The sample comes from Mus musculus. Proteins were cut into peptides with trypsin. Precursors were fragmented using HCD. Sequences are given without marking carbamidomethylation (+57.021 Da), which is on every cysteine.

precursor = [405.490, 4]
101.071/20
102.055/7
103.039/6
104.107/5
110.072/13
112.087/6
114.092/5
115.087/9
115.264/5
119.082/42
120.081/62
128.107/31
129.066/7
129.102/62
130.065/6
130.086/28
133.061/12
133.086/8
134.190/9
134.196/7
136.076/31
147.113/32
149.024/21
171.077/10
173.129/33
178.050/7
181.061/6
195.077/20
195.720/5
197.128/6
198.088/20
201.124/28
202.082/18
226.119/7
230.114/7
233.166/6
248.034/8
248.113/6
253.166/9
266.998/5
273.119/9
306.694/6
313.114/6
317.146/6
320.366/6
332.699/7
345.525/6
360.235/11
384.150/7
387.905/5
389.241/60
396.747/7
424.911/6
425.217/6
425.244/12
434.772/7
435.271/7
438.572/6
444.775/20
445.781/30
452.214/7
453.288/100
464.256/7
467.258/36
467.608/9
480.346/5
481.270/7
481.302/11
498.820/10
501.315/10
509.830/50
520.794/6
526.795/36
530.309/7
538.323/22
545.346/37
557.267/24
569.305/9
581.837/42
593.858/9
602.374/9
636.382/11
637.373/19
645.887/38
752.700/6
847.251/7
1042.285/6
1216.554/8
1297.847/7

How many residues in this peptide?
14 residues long.

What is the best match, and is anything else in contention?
{"VTQSNAILRYLGRK": 0.99}

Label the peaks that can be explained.
147.113 (y1 +K); 360.235 (y3 +GR); 636.382 (y5 +YL); 396.747 (y6²⁺ +R); 453.288 (y7²⁺ +L); 509.830 (y8²⁺ +I); 545.346 (y9²⁺ +A); 602.374 (y10²⁺ +N); 645.887 (y11²⁺ +S); 201.124 (b2 +VT); 129.102 (y1-H2O); 130.086 (y1-NH3); 444.775 (y7-NH3²⁺); 501.315 (y8-NH3²⁺); 593.858 (y10-NH3²⁺); 637.373 (y11-NH3²⁺); 173.129 (a2); 273.119 (int(SNA)); 317.146 (int(TQS)); 101.071 (immonium Q); 112.087 (immonium R-NH3); 136.076 (immonium Y)

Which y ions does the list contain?
y1, y3, y5, y6, y7, y8, y9, y10 and y11.

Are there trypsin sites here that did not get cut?
Yes, 2; the enzyme did not cut after R9 and R13.

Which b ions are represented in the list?
b2.

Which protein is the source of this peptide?
Glutathione S-transferase Mu 3 (Gstm3, P19639), residues 70 to 83 (not unique: other genes encoding it, 1).